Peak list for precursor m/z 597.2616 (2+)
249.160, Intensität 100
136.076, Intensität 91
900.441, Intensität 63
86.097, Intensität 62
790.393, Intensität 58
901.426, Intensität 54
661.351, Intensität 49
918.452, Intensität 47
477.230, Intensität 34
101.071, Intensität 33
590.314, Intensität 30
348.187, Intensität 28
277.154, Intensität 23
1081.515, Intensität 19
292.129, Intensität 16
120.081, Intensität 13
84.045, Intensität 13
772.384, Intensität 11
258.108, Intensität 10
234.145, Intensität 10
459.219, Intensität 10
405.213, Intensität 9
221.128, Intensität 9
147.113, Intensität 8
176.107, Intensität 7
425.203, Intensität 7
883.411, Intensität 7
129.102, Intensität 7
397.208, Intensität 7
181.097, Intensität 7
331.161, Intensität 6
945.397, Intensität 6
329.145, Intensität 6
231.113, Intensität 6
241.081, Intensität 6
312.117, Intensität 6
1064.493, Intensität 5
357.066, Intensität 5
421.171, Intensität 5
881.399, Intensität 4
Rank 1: FTATSSM(+15.99)DW(+3.99)K
How sure: 25%
Neutral mass: 1192.509 Da
Annotation: 120.08 imm. F | 221.13 a2 | 147.11 y1 | 129.10 y1-H2O | 945.40 y8 | 231.11 b2-H2O | 881.40 y8-CH4SO

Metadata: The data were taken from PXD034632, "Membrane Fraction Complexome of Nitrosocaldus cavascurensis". Sample: Candidatus Nitrosocaldus cavascurensis. Sample details: material: cell membrane fraction; medium: freshwater medium with 1 mM ammonium chloride and 1 mM pyruvate; setting: bioreactor batch culture at 68 °C, pH 7.0; extract: n-dodecyl-beta-D-maltoside solubilized membrane proteins, blue-native PAGE gel bands. Proteins were subjected to digestion with trypsin. The instrument used was Q Exactive HF. The software merged each recognised isotope cluster into one peak at charge 1.